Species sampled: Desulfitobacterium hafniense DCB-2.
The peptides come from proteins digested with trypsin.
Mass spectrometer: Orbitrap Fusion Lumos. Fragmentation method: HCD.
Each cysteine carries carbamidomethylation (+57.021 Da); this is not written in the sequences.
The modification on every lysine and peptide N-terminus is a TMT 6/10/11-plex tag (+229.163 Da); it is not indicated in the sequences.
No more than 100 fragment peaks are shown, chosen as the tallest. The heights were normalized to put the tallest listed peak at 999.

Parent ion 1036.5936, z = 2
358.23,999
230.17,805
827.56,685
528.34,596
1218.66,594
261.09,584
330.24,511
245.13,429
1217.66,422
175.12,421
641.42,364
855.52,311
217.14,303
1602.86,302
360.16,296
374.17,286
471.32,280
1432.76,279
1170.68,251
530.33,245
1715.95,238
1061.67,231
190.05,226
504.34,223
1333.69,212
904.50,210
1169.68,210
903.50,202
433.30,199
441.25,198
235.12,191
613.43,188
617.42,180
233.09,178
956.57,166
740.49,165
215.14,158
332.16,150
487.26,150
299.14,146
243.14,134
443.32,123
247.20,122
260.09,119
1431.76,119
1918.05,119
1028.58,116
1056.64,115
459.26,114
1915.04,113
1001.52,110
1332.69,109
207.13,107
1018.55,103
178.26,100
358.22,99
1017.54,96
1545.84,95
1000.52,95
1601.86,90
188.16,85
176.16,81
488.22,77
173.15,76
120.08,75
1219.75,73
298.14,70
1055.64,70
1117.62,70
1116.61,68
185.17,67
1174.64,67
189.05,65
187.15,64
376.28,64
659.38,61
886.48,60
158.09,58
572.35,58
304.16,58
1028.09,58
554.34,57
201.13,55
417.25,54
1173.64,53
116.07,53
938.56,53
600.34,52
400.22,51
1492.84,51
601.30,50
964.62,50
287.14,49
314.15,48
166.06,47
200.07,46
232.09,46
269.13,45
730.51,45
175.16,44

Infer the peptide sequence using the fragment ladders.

Precursor record: m/z 1036.5936 | charge 2+ | neutral mass 2071.173 Da.

The y ladder begins at 19.018 (water plus a proton) and is read from the C-terminus:
y1 175.12: +156.10 = R
y2 304.16: +129.04 = E
y3 417.25: +113.09 = L/I
y4 530.33: +113.08 = L/I
y5 659.38: +129.05 = E
y7 903.50: +244.12 = tentatively F + P, or L/I + M, order unknown
y8 1017.54: +114.04 = N
y9 1116.61: +99.07 = V
y10 1217.66: +101.05 = T
y11 1332.69: +115.03 = D
y12 1431.76: +99.07 = V
y14 1601.86: +170.10 = tentatively A + V, or G + L/I, order unknown
Intact peptide (MH+) less the final y ion: 470.32 = tentatively L/I + Q, after taking off the terminal +229.16, order unknown

The b ions, taken from the N-terminus, build up from a proton (1.007):
b1 358.23: +357.22 = Q with the terminal +229.16
b2 471.32: +113.09 = L/I
b3 528.34: +57.02 = G
b4 641.42: +113.08 = L/I
b5 740.49: +99.07 = V
b6 855.52: +115.03 = D
b7 956.57: +101.05 = T
b8 1055.64: +99.07 = V
b9 1169.68: +114.04 = N

These steps get as far as QLGLVDTVN(244.12 Da)ELLER, leaving the gaps open. Leu and Ile weigh the same, so both are written L.

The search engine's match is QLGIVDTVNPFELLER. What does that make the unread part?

The gap of 244.12 is PF, calculated 244.121.
Peptide mass: 2071.152 Da (calculated).

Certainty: secure
Interpreted peaks: 175.12 (y_1) | 304.16 (y_2) | 417.25 (y_3) | 530.33 (y_4) | 659.38 (y_5) | 903.50 (y_7) | 1017.54 (y_8) | 1116.61 (y_9) | 1217.66 (y_10) | 1332.69 (y_11) | 1431.76 (y_12) | 1601.86 (y_14) | 358.23 (b_1) | 471.32 (b_2) | 528.34 (b_3) | 641.42 (b_4) | 740.49 (b_5) | 855.52 (b_6) | 956.57 (b_7) | 1055.64 (b_8) | 1169.68 (b_9) | 158.09 (y_1-NH3) | 287.14 (y_2-NH3) | 400.22 (y_3-NH3) | 886.48 (y_7-NH3) | 1000.52 (y_8-NH3) | 938.56 (b_7-H2O) | 330.24 (a_1) | 443.32 (a_2) | 613.43 (a_4) | 374.17 (internal PFE) | 487.26 (internal PFEL) | 488.22 (internal NPFE) | 600.34 (internal PFELL) | 120.08 (immonium F) | 230.17 (intact tag) | 904.50 (y_7 isotope) | 1001.52 (y_8-NH3 isotope) | 1018.55 (y_8 isotope) | 1117.62 (y_9 isotope) | 1170.68 (b_9 isotope) | 1218.66 (y_10 isotope)